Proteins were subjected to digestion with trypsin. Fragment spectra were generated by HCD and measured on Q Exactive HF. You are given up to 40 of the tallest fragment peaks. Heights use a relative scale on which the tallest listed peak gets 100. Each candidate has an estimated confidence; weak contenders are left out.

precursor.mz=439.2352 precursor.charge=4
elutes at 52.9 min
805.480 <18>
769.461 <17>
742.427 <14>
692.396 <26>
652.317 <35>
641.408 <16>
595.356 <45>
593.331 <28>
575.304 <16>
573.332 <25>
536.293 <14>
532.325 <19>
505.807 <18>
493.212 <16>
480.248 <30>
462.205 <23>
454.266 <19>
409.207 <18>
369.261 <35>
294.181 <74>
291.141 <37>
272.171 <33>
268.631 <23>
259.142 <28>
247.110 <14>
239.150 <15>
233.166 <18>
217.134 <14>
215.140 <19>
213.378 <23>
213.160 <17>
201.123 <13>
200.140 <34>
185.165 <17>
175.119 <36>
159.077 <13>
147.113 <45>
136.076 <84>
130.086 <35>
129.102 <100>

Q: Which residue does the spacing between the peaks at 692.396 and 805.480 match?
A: The two peaks differ by 113.084; this matches leucine or isoleucine (L/I), residue mass 113.084.

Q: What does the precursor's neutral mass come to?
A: Neutral mass: 1752.912 Da; formula: (m/z − 1.00728) × 4.

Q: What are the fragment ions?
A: 129.102 (y1-H2O), 130.086 (y1-NH3), 147.113 (y1), 294.181 (y2), 409.207 (y3), 454.266 (int PDKL), 462.205 (b4), 480.248 (y4), 536.293 (y14+++), 573.332 (y10++), 593.331 (y5), 692.396 (y6), 805.480 (y7)

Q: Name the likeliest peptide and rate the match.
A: {"M[+15.9949]KDAFPDKLVLADFK": "almost certain"}

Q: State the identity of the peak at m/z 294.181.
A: The annotation at m/z 294.181 is y2, which stands for the last 2 residues (FK), charge 1+.